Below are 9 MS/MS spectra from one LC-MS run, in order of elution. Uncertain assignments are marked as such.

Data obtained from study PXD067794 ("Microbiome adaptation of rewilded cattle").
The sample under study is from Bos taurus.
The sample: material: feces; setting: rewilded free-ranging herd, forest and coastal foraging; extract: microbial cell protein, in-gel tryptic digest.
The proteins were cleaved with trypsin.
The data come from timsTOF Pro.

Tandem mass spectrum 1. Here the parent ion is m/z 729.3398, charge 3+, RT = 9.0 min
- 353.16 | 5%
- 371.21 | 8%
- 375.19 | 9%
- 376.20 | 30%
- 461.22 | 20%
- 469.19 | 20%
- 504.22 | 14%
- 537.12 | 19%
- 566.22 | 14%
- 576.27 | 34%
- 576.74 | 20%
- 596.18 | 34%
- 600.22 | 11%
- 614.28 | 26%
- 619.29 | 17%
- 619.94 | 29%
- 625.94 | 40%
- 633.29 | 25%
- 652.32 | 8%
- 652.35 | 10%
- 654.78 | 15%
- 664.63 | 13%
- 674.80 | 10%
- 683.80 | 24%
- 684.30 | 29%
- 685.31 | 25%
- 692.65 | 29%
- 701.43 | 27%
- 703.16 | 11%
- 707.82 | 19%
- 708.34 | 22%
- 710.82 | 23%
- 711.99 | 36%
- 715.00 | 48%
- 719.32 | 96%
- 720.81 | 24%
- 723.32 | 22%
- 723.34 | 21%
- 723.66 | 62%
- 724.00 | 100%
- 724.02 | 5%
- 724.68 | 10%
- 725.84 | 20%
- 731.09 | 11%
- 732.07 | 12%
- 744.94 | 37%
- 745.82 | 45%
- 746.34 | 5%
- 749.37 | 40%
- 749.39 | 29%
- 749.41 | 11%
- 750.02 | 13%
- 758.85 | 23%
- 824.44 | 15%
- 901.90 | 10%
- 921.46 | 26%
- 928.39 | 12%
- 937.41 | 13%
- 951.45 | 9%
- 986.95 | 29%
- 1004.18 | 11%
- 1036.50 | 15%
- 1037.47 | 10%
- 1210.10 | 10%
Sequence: LTVASHEEM[+15.9949]HNTAPPGQ[+0.9840]GHR
Confidence: 0.35
Lower-ranked matches: nothing close
Fragment matches:
- y6, 652.32
- y7, 749.37
- y7²⁺, 375.19
- y9, 921.46
- y9²⁺, 461.22
- b10²⁺, 576.27
- b11²⁺, 633.29
- b12²⁺, 683.80
- b13²⁺, 719.32
- y17-NH3²⁺, 928.39
- b12-H2O²⁺, 674.80
- b13-NH3²⁺, 710.82
- b14-H2O²⁺, 758.85
- precursor-H2O³⁺, 723.34
- precursor-NH3³⁺, 723.66
- precursor-NH3³⁺ 13C, 724.00

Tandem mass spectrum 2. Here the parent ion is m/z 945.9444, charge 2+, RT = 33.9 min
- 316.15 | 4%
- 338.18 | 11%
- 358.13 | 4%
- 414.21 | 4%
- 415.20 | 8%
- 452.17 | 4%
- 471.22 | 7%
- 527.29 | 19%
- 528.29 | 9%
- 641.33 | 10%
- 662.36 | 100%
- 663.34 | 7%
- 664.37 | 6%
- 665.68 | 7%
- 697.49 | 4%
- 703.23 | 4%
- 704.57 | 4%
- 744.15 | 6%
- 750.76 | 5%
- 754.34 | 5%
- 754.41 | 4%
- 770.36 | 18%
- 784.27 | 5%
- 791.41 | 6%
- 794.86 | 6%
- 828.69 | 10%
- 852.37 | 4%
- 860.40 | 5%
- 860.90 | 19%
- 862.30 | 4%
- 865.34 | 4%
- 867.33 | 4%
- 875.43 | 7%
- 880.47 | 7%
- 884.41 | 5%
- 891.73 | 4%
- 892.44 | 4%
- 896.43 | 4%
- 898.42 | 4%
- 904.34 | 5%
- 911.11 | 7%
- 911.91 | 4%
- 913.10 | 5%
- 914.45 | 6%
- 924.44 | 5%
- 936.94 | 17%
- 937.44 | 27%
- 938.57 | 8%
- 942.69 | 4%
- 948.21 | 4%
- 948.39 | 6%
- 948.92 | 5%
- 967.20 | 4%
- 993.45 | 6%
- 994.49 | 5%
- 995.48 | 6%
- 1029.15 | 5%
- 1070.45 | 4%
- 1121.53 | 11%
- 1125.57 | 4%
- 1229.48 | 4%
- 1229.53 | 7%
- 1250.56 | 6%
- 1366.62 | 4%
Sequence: AVDQLNEQS[+27.9949]SEPNIYR
Confidence: 0.45
Lower-ranked matches: AVDQLNEQSS[+27.9949]EPNIYR (0.45)
Too few site-determining ions to place the modification firmly.
Source protein: Cathelicidin-1 (CATHL1, P22226)
Location: 41-56
Fragment matches, taking the likeliest candidate:
- y2, 338.18
- y5, 662.36
- y6, 791.41
- y8, 993.45
- y9, 1121.53
- y10, 1250.56
- y14²⁺, 860.90
- b5, 527.29
- b6, 641.33
- b7, 770.36
- b8, 898.42
- b11, 1229.53
- y13-NH3²⁺, 794.86
- y14-NH3²⁺, 852.37
- precursor-H2O²⁺, 936.94
- precursor-NH3²⁺, 937.44
- internal DQLN, 471.22

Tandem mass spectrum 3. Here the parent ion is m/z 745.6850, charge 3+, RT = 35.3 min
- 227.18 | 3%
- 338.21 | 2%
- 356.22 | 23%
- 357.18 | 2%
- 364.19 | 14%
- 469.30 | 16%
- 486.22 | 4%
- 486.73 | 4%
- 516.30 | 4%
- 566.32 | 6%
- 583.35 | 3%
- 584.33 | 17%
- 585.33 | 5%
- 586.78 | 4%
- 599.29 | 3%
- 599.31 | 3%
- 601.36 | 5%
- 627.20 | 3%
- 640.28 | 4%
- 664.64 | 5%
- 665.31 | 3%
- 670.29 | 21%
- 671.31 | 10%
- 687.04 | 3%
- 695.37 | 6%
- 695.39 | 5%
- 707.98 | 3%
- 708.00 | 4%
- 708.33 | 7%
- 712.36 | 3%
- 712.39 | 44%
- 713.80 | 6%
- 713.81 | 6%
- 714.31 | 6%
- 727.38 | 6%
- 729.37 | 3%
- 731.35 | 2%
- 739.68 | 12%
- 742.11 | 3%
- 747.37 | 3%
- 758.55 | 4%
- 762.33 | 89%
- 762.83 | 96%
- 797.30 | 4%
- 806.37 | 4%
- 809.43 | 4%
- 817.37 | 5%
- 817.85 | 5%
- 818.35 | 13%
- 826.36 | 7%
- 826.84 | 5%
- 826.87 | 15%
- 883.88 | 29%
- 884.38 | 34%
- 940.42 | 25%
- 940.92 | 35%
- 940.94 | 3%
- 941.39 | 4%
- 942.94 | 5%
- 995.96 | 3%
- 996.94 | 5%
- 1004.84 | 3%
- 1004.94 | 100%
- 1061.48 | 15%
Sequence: LLELDQPPQDDEDPDS[+27.9949]PKR
Confidence: 0.85
Lower-ranked matches: nothing close
Chemical formula: C94H147N25O38
Explained intensity: 79%
Source protein: Cathelicidin-1 (CATHL1, P22226)
Location: 57-75
Fragment matches:
- y6, 727.38
- y6²⁺, 364.19
- y8²⁺, 486.22
- y12²⁺, 713.81
- y13²⁺, 762.33
- y14²⁺, 826.36
- y15²⁺, 883.88
- y16²⁺, 940.42
- y17²⁺, 1004.94
- y17³⁺, 670.29
- y18²⁺, 1061.48
- b3, 356.22
- b4, 469.30
- b5, 584.33
- b6, 712.39
- b7, 809.43
- y14-H2O²⁺, 817.37
- y14-NH3²⁺, 817.85
- b3-H2O, 338.21
- b5-H2O, 566.32
- b6-NH3, 695.37
- precursor-H2O³⁺, 739.68
- internal LDQ, 357.18
- y12²⁺ 13C, 714.31
- y13²⁺ 13C, 762.83
- y15²⁺ 13C, 884.38
- y16²⁺ 13C, 940.92

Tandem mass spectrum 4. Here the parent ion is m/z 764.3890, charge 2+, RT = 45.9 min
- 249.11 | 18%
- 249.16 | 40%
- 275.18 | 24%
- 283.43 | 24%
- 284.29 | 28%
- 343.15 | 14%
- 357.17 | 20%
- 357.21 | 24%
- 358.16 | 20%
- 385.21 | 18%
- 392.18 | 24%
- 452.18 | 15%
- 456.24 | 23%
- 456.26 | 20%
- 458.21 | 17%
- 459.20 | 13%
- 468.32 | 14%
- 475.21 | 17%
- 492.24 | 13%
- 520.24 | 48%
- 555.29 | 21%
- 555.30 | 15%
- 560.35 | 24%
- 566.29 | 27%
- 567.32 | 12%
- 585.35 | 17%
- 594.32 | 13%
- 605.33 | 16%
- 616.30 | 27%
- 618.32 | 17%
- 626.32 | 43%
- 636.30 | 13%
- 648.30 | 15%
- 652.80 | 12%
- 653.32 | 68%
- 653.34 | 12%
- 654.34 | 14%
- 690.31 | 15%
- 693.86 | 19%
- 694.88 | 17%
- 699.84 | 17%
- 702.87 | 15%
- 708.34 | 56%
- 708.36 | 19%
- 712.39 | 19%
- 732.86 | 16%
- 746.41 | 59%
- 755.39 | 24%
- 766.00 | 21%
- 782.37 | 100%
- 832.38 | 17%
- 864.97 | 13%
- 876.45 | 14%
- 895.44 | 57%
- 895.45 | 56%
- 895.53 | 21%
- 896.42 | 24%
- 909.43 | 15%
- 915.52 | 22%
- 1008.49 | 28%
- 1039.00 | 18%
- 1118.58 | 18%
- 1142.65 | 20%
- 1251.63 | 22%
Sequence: LYDQLLQ[+0.9840]SYQQK
Confidence: 0.99
Lower-ranked matches: nothing close
Chemical formula: C69H106N16O23
Explained intensity: 35%
Source protein: Clusterin (CLU, P17697)
Location: 332-343
Fragment matches:
- y4, 566.29
- y5, 653.32
- y6, 782.37
- y7, 895.45
- y10, 1251.63
- b3, 392.18
- b4, 520.24
- b6, 746.41
- y5-NH3, 636.30
- y9-H2O, 1118.58
- b5-NH3, 616.30
- a2, 249.16
- precursor-H2O²⁺, 755.39
- internal DQL, 357.17

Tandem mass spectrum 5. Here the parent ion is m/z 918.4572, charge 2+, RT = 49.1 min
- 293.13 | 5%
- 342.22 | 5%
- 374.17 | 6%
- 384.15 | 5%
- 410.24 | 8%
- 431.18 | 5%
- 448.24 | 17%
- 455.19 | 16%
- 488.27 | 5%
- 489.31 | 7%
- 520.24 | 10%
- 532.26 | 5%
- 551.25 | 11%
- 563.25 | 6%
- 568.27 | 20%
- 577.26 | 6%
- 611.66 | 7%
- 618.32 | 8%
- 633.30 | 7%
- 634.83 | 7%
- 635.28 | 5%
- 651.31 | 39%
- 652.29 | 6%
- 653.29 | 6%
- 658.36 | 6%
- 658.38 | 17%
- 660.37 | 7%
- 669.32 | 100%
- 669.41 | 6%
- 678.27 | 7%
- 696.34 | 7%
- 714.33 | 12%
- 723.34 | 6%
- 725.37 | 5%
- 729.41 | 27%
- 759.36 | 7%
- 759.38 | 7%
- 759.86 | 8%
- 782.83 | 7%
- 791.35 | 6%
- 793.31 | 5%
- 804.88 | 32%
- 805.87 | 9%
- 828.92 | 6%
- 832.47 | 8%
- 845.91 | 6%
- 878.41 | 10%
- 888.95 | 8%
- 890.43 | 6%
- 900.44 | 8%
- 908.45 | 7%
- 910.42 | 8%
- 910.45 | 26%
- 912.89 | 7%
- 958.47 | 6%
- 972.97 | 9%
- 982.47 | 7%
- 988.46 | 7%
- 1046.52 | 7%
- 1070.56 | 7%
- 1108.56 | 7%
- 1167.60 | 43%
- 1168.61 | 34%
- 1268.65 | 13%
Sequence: DGPNALTPPPTTPEW[+15.9949]VK
Confidence: 0.15
Lower-ranked matches: DGPNALTPP[+15.9949]PTTPEWVK (0.10); DGPNALTPPP[+15.9949]TTPEWVK (0.10)
Too few site-determining ions to place the modification firmly.
Fragment matches, taking the likeliest candidate:
- y9, 1070.56
- y10, 1167.60
- y11, 1268.65
- y11²⁺, 634.83
- b4, 384.15
- b5, 455.19
- b6, 568.27
- b7, 669.32
- b6-NH3, 551.25
- b7-H2O, 651.31
- b7-NH3, 652.29

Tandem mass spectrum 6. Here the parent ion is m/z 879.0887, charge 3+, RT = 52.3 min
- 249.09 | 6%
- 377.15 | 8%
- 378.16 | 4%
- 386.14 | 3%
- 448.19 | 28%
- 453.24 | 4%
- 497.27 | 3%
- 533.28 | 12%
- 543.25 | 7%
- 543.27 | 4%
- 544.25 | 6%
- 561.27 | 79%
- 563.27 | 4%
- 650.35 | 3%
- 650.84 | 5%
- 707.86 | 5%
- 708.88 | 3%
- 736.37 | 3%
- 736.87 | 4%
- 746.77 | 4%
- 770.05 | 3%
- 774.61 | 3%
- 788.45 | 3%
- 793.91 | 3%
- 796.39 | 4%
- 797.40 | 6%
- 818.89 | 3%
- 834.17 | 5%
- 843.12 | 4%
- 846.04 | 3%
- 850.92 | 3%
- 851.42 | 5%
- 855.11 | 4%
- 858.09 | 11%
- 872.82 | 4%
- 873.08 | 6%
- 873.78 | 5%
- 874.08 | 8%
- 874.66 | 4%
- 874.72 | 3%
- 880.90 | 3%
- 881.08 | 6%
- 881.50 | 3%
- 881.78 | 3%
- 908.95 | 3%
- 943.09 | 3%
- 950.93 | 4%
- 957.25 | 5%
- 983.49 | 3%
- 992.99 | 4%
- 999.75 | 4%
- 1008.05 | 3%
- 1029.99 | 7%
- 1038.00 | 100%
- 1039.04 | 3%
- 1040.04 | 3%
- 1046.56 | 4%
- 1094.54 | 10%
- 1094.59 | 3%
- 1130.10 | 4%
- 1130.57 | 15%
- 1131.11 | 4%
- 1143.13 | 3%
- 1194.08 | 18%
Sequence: TM[+15.9949]QALPYNTQGN[+0.9840]SNNYLHLSVPR
Confidence: 0.30
Lower-ranked matches: TM[+15.9949]QALPYNTQGNSNN[+0.9840]YLHLSVPR (0.25); TM[+15.9949]QALPYNTQGNSN[+0.9840]NYLHLSVPR (0.25)
Too few site-determining ions to place the modification firmly.
Source protein: Complement C3 (C3, Q2UVX4)
Location: 438-460
Fragment matches, taking the likeliest candidate:
- y11²⁺, 650.35
- y12²⁺, 707.86
- y13²⁺, 736.37
- y15²⁺, 850.92
- y18²⁺, 1038.00
- y19²⁺, 1094.54
- y21²⁺, 1194.08
- y21³⁺, 796.39
- b2, 249.09
- b3, 377.15
- b4, 448.19
- b5, 561.27
- b5-H2O, 543.25
- b5-NH3, 544.25
- precursor-H2O³⁺, 873.08
- y13²⁺ 13C, 736.87
- y15²⁺ 13C, 851.42

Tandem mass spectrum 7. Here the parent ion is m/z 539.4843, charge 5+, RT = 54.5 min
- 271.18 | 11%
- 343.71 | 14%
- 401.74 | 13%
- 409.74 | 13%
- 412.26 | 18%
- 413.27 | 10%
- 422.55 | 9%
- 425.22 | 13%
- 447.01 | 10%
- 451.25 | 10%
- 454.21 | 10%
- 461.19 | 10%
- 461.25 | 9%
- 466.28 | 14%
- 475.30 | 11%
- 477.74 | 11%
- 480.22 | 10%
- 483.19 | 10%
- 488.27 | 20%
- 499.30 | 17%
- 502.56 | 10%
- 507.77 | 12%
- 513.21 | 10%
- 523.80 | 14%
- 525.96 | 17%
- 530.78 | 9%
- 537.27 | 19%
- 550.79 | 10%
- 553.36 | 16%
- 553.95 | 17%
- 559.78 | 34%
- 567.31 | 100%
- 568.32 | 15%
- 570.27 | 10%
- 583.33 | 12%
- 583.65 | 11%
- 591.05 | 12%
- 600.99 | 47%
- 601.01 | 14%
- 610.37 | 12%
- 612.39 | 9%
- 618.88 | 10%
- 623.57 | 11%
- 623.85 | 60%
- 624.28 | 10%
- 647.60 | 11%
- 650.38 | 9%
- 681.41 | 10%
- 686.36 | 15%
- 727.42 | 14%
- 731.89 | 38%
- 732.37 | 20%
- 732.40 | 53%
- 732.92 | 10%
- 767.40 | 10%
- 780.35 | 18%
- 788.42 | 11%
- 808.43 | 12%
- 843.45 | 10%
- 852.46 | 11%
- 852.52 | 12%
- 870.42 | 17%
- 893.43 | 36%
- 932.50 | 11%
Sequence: AVEHLDDLPGALSELSDLHAH[+57.0215]KLR
Confidence: 0.20
Lower-ranked matches: AVEHLDDLPGALSELSDLHAHK[+57.0215]LR (0.10)
Too few site-determining ions to place the modification firmly.
Fragment matches, taking the likeliest candidate:
- y4, 610.37
- y5, 681.41
- y6²⁺, 409.74
- y7²⁺, 466.28
- y8²⁺, 523.80
- y9²⁺, 567.31
- y10²⁺, 623.85
- y12²⁺, 731.89
- y12³⁺, 488.27
- y13²⁺, 788.42
- y13³⁺, 525.96
- y15²⁺, 852.46
- y16³⁺, 600.99
- b7, 780.35
- b8, 893.43
- b11²⁺, 559.78
- y2-NH3, 271.18
- y15-H2O²⁺, 843.45
- y12²⁺ 13C, 732.40

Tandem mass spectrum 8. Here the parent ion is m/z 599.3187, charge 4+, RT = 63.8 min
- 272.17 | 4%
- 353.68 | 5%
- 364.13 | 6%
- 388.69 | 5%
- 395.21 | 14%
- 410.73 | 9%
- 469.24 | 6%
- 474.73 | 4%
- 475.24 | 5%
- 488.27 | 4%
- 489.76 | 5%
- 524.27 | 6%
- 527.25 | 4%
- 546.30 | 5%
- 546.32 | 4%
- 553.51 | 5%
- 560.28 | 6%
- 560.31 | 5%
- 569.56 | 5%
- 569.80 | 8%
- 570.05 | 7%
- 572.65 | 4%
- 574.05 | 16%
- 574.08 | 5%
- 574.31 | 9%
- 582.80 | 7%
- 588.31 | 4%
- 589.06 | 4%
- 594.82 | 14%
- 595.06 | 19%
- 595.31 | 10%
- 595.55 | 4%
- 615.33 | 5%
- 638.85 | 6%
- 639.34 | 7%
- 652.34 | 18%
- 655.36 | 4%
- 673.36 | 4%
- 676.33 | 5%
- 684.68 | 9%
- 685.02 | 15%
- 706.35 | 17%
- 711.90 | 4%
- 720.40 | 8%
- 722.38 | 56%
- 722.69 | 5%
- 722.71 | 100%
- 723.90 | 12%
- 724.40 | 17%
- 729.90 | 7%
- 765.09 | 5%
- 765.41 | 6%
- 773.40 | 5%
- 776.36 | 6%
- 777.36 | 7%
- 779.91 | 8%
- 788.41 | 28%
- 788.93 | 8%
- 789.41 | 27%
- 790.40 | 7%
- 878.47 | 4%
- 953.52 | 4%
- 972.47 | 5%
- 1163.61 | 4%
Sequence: no confident match

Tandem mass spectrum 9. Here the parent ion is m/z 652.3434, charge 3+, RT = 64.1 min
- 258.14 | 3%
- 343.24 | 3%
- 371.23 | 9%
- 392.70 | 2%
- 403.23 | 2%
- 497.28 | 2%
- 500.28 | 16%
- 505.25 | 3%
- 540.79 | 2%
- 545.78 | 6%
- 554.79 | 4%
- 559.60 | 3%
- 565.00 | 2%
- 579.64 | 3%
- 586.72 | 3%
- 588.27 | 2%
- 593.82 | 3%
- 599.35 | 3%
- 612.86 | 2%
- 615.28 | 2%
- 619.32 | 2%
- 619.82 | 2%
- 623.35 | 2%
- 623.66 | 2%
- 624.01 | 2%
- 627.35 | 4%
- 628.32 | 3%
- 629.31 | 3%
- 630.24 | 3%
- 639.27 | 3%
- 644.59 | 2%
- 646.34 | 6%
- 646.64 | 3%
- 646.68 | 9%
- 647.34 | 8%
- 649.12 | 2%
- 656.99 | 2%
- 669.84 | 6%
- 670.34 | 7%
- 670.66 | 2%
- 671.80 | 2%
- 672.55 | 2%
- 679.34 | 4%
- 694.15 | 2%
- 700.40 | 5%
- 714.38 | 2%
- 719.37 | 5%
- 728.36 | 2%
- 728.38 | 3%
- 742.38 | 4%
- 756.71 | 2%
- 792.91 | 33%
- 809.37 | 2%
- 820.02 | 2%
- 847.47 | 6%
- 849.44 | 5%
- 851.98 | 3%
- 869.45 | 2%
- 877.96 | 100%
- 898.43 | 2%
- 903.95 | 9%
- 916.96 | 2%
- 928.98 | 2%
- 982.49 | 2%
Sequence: SLGLTDDH[+57.0215]IVFTVPIDR
Confidence: 0.70
Lower-ranked matches: nothing close
Fragment matches:
- y3, 403.23
- y4, 500.28
- y5, 599.35
- y6, 700.40
- y7, 847.47
- y10²⁺, 627.35
- y12²⁺, 742.38
- y13²⁺, 792.91
- y14²⁺, 849.44
- y15²⁺, 877.96
- b3, 258.14
- b4, 371.23
- b9²⁺, 505.25
- b10²⁺, 554.79
- b11²⁺, 628.32
- b13²⁺, 728.38
- y15-NH3²⁺, 869.45
- b10-H2O²⁺, 545.78
- b11-H2O²⁺, 619.32
- b12-H2O²⁺, 669.84
- b13-H2O²⁺, 719.37
- a4, 343.24
- precursor-H2O³⁺, 646.34
- precursor-NH3³⁺, 646.68
- b11-H2O²⁺ 13C, 619.82
- b12-H2O²⁺ 13C, 670.34